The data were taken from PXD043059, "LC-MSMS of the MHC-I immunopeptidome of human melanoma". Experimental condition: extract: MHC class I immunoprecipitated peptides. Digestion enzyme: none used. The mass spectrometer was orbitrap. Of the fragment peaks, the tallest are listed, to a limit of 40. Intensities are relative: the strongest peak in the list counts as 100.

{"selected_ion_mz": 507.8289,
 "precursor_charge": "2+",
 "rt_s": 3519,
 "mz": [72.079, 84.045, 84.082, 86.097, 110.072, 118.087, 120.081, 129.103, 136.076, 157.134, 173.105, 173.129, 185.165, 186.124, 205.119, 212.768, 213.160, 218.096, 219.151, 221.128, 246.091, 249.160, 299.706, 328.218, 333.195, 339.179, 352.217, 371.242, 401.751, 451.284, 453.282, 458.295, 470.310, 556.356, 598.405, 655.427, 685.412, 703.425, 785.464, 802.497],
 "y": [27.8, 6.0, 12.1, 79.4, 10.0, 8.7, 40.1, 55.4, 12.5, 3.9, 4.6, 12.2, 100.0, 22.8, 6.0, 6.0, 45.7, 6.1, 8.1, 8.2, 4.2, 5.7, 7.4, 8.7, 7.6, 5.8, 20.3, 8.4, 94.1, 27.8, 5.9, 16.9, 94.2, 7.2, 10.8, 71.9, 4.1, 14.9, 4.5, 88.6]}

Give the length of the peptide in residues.
It contains 9 residues.

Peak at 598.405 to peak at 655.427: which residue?
Measured gap 57.022 versus residue mass 57.021: a match to glycine (G).

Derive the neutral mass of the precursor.
Neutral mass = 2 × (m/z − 1.00728) = 1013.643 Da.

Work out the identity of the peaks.
118.09 [y1], 470.31 [y4], 598.41 [y5], 299.71 [y5²⁺], 655.43 [y6], 328.22 [y6²⁺], 802.50 [y7], 401.75 [y7²⁺], 451.28 [y8²⁺], 213.16 [b2], 371.24 [b7²⁺], 453.28 [y4-NH3], 785.46 [y7-NH3], 185.17 [a2], 186.12 [int(GK)], 333.20 [int(FGK)], 84.08 [immonium K-NH3], 86.10 [immonium L/I], 120.08 [immonium F]

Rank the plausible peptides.
LVFGKPVRV
Posterior probability: 99%